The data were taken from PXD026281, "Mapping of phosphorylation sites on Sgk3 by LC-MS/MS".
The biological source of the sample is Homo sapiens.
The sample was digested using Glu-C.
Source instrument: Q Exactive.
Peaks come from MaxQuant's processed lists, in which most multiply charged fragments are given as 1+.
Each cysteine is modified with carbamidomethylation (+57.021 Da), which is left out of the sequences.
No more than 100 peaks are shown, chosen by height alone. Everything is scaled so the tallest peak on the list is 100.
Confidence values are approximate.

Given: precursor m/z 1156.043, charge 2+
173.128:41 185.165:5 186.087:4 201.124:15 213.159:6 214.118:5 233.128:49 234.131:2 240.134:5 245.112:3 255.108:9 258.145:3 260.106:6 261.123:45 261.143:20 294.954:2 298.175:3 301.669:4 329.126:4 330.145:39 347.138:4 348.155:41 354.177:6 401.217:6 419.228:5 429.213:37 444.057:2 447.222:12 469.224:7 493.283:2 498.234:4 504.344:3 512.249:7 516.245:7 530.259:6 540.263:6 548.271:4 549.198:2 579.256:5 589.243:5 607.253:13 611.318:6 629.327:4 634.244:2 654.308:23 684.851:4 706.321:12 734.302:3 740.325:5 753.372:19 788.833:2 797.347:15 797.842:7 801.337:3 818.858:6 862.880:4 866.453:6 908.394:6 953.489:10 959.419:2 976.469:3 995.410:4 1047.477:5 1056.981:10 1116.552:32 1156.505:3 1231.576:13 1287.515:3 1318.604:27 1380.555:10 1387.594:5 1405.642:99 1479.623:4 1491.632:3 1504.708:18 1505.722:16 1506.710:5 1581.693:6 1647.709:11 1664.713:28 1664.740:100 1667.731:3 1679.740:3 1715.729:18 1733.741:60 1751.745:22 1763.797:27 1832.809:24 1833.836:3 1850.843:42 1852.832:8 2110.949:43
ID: TVPYSVCVSSDYSIVNASVLE, carrying a sodium ion in place of a proton (+21.982 Da) at an undetermined site
Chance of being right: 90%
Alternatives: -
Neutral mass: 2310.071 Da
Ions assigned:
  173.128 a2
  185.165 internal IV-CO
  186.087 internal NA
  201.124 b2
  213.159 internal IV
  214.118 internal VN
  233.128 internal PY-CO
  234.131 internal PY-CO isotope
  240.134 internal ASV-H2O
  258.145 internal ASV
  260.106 internal VC
  261.123 internal PY
  298.175 b3
  329.126 internal SVC-H2O
  330.145 internal PYS-H2O
  347.138 internal SVC
  348.155 internal PYS
  447.222 internal VPYS
  469.224 y4
  530.259 b5-H2O
  540.263 y5
  548.271 b5
  607.253 internal PYSVC
  629.327 b6-H2O
  654.308 y6
  706.321 internal PYSVCV
  753.372 y7
  866.453 y8
  953.489 y9
  1116.552 y10
  1231.576 y11
  1318.604 y12
  1405.642 y13
  1504.708 y14
  1505.722 y14 isotope
  1647.709 y15-NH3
  1664.740 y15
  1763.797 y16
  1850.843 y17
  2110.949 y19